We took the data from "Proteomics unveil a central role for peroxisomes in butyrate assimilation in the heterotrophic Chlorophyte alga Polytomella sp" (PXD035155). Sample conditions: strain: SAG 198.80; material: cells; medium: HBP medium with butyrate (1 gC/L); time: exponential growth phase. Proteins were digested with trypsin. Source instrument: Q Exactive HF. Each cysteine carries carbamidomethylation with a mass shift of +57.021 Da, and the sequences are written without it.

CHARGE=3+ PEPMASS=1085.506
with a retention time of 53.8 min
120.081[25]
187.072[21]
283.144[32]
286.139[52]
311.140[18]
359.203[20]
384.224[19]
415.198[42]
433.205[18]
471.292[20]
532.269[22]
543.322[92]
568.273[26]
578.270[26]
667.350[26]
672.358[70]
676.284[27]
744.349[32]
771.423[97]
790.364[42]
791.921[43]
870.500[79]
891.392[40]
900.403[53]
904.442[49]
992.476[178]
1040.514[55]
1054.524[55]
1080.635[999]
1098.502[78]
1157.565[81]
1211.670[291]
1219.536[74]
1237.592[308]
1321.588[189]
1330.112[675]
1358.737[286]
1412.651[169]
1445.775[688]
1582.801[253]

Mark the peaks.
359.203 [y3 +SPR]; 543.322 [y5 +AI]; 672.358 [y6 +E]; 771.423 [y7 +V]; 870.500 [y8 +V]; 1080.635 [y10 +PI]; 1211.670 [y11 +M]; 1358.737 [y12 +F]; 1445.775 [y13 +S]; 791.921 [y14^2 +H]; 1157.565 [y21^2]; 1237.592 [y22^2 +C]; 1330.112 [y24^2 +GQ]; 187.072 [b2 +EG]; 286.139 [b3 +V]; 433.205 [b4 +F]; 1040.514 [y19-18^2]; 1321.588 [y24-17^2]; 415.198 [b4-18]; 283.144 [int FY-28]; 311.140 [int FY]; 120.081 [F immonium]

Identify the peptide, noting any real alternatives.
EGVFYGQCSEICGANHSFMPIVVEAISPR (firm, 99%)

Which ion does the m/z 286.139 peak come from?
The signal at m/z 286.139 is annotated b3: the first 3 residues (EGV), charge 1+.

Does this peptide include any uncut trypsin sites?
No missed sites.